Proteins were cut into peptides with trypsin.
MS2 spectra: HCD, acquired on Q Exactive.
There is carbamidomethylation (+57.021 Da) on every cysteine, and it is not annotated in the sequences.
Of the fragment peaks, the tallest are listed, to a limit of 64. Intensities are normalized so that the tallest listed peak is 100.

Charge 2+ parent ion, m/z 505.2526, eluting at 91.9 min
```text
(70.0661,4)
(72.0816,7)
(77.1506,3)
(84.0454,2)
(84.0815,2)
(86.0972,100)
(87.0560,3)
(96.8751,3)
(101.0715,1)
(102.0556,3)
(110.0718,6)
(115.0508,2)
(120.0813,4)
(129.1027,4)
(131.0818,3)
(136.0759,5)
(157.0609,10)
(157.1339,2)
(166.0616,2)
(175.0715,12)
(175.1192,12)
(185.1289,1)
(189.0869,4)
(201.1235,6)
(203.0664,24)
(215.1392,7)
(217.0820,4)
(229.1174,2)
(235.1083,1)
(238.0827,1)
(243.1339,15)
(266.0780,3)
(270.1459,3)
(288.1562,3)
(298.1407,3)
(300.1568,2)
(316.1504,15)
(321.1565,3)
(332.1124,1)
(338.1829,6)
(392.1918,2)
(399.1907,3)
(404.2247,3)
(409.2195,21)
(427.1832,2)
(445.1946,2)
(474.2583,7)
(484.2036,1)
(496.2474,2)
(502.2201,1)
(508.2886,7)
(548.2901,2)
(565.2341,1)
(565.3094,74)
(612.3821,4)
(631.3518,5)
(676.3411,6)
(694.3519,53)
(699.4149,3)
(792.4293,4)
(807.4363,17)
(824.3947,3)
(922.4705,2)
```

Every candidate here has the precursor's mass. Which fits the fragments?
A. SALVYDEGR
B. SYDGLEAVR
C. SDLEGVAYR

C, namely SDLEGVAYR.

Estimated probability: 99%
Peak annotations:
m/z 86.0972: Imm-L/I
m/z 565.3094: y5
m/z 694.3519: y6
m/z 203.0664: b2
m/z 409.2195: y3
m/z 807.4363: y7
m/z 316.1504: b3
m/z 243.1339: int. LE
m/z 175.0715: a2
m/z 175.1192: y1
m/z 215.1392: int. LE-28
m/z 508.2886: y4
m/z 72.0816: Imm-V
m/z 676.3411: y6-18
m/z 201.1235: int. DL-28
m/z 338.1829: y2
m/z 136.0759: Imm-Y
m/z 321.1565: y2-17
m/z 288.1562: a3
m/z 102.0556: Imm-E
m/z 404.2247: y7^2
m/z 298.1407: b3-18
m/z 496.2474: precursor-18^2
m/z 84.0454: Imm-E-18
m/z 300.1568: int. LEG
m/z 922.4705: y8
m/z 392.1918: y3-17
m/z 445.1946: b4
m/z 427.1832: b4-18
m/z 229.1174: int. DL
m/z 235.1083: int. AY
m/z 484.2036: b5-18
m/z 502.2201: b5